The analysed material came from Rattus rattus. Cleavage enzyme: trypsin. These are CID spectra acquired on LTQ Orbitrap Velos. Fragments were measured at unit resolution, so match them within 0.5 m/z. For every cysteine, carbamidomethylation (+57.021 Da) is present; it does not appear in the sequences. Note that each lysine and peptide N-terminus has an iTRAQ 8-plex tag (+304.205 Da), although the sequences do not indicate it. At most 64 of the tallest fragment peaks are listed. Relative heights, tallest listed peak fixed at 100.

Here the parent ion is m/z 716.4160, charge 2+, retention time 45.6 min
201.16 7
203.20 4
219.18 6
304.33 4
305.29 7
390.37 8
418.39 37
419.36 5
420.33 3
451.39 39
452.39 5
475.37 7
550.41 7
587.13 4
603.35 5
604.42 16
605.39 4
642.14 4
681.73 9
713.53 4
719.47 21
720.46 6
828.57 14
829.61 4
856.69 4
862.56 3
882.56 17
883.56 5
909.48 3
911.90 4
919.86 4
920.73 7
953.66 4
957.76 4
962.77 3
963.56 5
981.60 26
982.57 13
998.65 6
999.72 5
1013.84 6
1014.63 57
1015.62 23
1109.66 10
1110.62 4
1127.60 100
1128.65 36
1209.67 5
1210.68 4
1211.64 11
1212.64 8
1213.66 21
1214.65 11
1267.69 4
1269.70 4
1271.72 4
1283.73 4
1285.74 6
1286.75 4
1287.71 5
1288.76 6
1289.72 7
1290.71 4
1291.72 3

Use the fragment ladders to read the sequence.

A neutral mass of 1430.817 Da follows from the precursor at m/z 716.4160 with charge 2+.

In the y series, reading runs from the C-terminus and begins at water plus a proton (19.018):
y1 451.39: +432.37 = K(+304.21)
y2 550.41: +99.02 = V
y3 713.53: +163.12 = Y
y4 828.57: +115.04 = D
y(n) 1014.63: +186.06 = a gap that could be W, or A + D, or E + G, or S + V
Remainder from the last y ion to MH+: 417.19 = L/I with the terminal +304.21

b-ion series, N-terminus onward, starting at 1.007 (a proton):
b1 418.39: +417.38 = L/I with the terminal +304.21
b2 475.37: +56.98 = G
b3 604.42: +129.05 = E
b4 719.47: +115.05 = D
b5 882.56: +163.09 = Y
b6 981.60: +99.04 = V
Last b -> MH+ - H2O (whole peptide): 432.21 = K(+304.21)

The match is IGEDYVK (calculated mass 1430.823 Da). The masses do not tell L from I, so that choice is not read from the ladders.

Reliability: 99%
Explained peaks: 451.39 [y1], 550.41 [y2], 713.53 [y3], 828.57 [y4], 1014.63 [y6], 418.39 [b1], 475.37 [b2], 604.42 [b3], 719.47 [b4], 882.56 [b5], 981.60 [b6], 963.56 [b6-H2O], 390.37 [a1], 953.66 [a6], 419.36 [b1 isotope], 452.39 [y1 isotope], 605.39 [b3 isotope], 720.46 [b4 isotope], 829.61 [y4 isotope], 883.56 [b5 isotope], 982.57 [b6 isotope], 1015.62 [y6 isotope]